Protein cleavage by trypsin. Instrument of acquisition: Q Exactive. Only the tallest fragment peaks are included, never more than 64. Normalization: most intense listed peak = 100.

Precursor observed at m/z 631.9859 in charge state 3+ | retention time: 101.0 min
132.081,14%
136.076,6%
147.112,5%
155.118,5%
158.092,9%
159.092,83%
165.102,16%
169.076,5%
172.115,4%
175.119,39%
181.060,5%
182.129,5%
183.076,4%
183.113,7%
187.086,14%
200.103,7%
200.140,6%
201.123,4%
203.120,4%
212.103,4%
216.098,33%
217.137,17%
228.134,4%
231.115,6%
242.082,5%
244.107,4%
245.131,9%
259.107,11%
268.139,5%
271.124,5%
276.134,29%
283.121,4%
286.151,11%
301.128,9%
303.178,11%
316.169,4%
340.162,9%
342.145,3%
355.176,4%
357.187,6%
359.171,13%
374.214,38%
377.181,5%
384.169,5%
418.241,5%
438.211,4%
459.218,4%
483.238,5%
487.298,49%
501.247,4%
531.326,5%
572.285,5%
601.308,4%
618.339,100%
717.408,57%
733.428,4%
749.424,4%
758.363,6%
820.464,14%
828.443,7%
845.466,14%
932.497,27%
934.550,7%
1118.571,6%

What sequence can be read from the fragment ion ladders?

For the precursor at m/z 631.9859 in charge state 3+, the neutral mass is 1892.936 Da.

y series, C-terminal residue first, counted from water plus a proton (19.018):
y1 175.119: +156.101 = R
y2 303.178: +128.059 = Q
y3 374.214: +71.036 = A
y4 487.298: +113.084 = L/I
y5 618.339: +131.041 = M
y6 717.408: +99.069 = V
y7 845.466: +128.058 = Q
y8 932.497: +87.031 = S
y9 1118.571: +186.074 = W
Going from the last y ion to the whole peptide (MH+): 775.37 = a gap that this step does not resolve

With a proton (1.007) as the starting point, the b ladder from the N-terminus reads:
b2 276.134: +275.127 = a gap that could be F + Q, or K + M(+15.99)
b3 377.181: +101.047 = T

Across the two ladders, b 377.181 to the complement of y 1118.571: 399.20 = a gap that this step does not resolve

So far the sequence reads [gap 275.127]T[gap 399.20]WSQVMLAQR, with masses in place of the unread parts. L stands for leucine or isoleucine, which have the same mass.

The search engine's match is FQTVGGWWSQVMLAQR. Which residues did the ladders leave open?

275.127: FQ, 275.127 by calculation
399.20: VGGW, 399.191 by calculation
The peptide's calculated mass is 1892.936 Da.

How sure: 99%
What each peak is:
ion	m/z
y1-NH3	158.092
Imm-W	159.092
y1	175.119
internal TV-H2O	183.113
internal AQ	200.103
internal QV-CO	200.140
internal TV	201.123
internal VM-CO	203.120
internal SQ	216.098
internal ML-CO	217.137
internal QV	228.134
internal VM	231.115
internal GW	244.107
internal ML	245.131
b2-NH3	259.107
b2	276.134
y2-NH3	286.151
internal GGW	301.128
y2	303.178
internal MLA	316.169
y3-NH3	357.187
b3-H2O	359.171
y3	374.214
b3	377.181
b4-NH3	459.218
y4	487.298
internal WSQV	501.247
b6-H2O	572.285
y5-NH3	601.308
y5	618.339
y6	717.408
b7-H2O	758.363
y7-NH3	828.443
y7	845.466
y8	932.497
y9	1118.571